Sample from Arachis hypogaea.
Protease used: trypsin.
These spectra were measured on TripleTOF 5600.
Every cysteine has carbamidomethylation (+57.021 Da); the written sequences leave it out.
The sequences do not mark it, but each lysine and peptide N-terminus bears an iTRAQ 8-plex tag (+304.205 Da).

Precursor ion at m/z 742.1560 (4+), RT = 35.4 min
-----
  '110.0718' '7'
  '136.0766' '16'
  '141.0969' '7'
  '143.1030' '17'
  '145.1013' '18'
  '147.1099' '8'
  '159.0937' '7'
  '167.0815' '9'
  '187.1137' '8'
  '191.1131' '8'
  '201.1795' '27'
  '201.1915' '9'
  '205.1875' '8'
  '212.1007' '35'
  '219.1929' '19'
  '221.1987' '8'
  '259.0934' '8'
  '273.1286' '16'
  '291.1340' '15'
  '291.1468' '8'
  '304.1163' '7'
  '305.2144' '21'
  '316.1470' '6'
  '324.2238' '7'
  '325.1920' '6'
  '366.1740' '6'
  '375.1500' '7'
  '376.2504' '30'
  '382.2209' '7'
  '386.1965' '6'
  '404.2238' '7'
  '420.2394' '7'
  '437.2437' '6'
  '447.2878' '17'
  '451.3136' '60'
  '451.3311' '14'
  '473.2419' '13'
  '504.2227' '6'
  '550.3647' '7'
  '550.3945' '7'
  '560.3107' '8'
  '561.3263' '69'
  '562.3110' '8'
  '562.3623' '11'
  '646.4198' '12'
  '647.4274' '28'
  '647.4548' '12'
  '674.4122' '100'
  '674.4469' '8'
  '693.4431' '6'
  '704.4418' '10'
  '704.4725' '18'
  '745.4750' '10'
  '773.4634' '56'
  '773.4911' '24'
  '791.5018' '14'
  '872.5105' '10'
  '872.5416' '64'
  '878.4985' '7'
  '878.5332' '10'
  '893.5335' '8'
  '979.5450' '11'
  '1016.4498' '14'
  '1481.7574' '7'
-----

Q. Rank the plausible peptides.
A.
1) AANLVVPNLGMEATSDVTSSGPVK, probability 0.99

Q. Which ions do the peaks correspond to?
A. internal-TSD at 304.1163 | cleaved tag at 305.2144 | y3²⁺ at 324.2238 | internal-ATSD at 375.1500 | b1 at 376.2504 | b2 at 447.2878 | y1 at 451.3136 | y2 at 550.3945 | b3 at 561.3263 | a4 at 646.4198 | y3 at 647.4274 | b4 at 674.4122 | y4 at 704.4725 | b5 at 773.4911 | y5 at 791.5018 | b6 at 872.5416 | y6 at 878.5332

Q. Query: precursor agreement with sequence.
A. Theory gives m/z 742.1586; the error is then -3.5 ppm.

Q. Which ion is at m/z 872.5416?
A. That peak, m/z 872.5416, is b6: the first 6 residues (AANLVV), charge 1+.

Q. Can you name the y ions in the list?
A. y1, y2, y3, y4, y5 and y6.

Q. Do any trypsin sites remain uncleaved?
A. Missed sites: 0.